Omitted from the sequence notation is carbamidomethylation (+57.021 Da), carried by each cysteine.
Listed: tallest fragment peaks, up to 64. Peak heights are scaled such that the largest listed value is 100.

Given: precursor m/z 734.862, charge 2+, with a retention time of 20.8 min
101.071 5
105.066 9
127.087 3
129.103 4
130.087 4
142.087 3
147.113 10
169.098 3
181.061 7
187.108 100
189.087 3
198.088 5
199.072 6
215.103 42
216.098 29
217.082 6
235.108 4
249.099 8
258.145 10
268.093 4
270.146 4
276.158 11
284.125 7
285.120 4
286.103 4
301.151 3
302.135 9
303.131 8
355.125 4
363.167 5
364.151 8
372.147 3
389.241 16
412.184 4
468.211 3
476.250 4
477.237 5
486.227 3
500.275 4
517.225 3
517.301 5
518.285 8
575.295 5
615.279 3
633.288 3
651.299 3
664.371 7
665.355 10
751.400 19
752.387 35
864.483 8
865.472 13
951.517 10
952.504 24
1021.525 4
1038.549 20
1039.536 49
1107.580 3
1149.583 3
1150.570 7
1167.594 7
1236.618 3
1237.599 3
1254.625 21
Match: DVSQSSISFQ[+0.9840]IEK [strong]
Modified residues: deamidation on Q10 | Formula: C63H101N15O25 | Calculated monoisotopic mass: 1467.7093 Da | Share of listed intensity explained: 74% | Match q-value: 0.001 | Organism: Homo sapiens | Observed mass: 1467.709 Da | Order not shown by the fragments: D1-V2
Assignments:
m/z 101.071: Imm-Q
m/z 129.103: y(1)-H2O
m/z 130.087: y(1)-NH3
m/z 147.113: y(1)
m/z 187.108: a(2)
m/z 198.088: internal-SQ-H2O
m/z 215.103: b(2)
m/z 216.098: internal-SQ
m/z 235.108: internal-SF
m/z 258.145: y(2)-H2O
m/z 276.158: y(2)
m/z 284.125: b(3)-H2O
m/z 285.120: internal-SQS-H2O
m/z 302.135: b(3)
m/z 303.131: internal-SQS
m/z 364.151: internal-SFQ[+0.9840]
m/z 389.241: y(3)
m/z 412.184: b(4)-H2O
m/z 477.237: internal-ISFQ[+0.9840]
m/z 500.275: y(4)-H2O
m/z 517.225: b(5)
m/z 518.285: y(4)
m/z 575.295: y(10)-H2O++
m/z 665.355: y(5)
m/z 752.387: y(6)
m/z 865.472: y(7)
m/z 952.504: y(8)
m/z 1021.525: y(9)-H2O
m/z 1039.536: y(9)
m/z 1149.583: y(10)-H2O
m/z 1150.570: y(10)-NH3
m/z 1167.594: y(10)
m/z 1236.618: y(11)-H2O
m/z 1237.599: y(11)-NH3
m/z 1254.625: y(11)

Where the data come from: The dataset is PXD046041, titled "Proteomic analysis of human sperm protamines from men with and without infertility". Organism: Homo sapiens. Recorded for this sample: material: sperm; extract: acid-extracted protamines, gel bands of protamine 1 and 2. enzyme=trypsin. Spectra from Orbitrap Fusion Lumos.